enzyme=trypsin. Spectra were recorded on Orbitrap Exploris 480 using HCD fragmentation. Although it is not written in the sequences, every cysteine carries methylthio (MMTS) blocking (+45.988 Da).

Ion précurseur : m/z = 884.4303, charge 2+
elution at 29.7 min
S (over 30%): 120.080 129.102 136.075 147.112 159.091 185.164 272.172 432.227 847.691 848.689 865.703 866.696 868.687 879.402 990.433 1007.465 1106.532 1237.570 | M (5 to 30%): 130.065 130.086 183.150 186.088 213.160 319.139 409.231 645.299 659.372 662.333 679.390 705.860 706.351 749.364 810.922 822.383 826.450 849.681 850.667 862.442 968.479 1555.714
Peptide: VIGNFMVQGGGFEPGMK
Reliability: high, 99%
Not ruled out: none
Theoretical neutral mass: 1766.8484 Da
Precursor mass error: -1.3 ppm
Backbone bonds with an ion: 8 of 16
Observed mass: 1766.846 Da
Stretches of unproven order: V1-I2, G3-F5, G10-E13, P14-M16
Fragment assignments:
- 147.112: y1
- 432.227: y4
- 822.383: y8
- 879.402: y9
- 1007.465: y10
- 1106.532: y11
- 1237.570: y12
- 1555.714: y15
- 213.160: b2
- 662.333: b6
- 129.102: y1-H2O
- 130.086: y1-NH3
- 990.433: y10-NH3
- 185.164: a2
- 319.139: int. GNF
- 120.080: imm F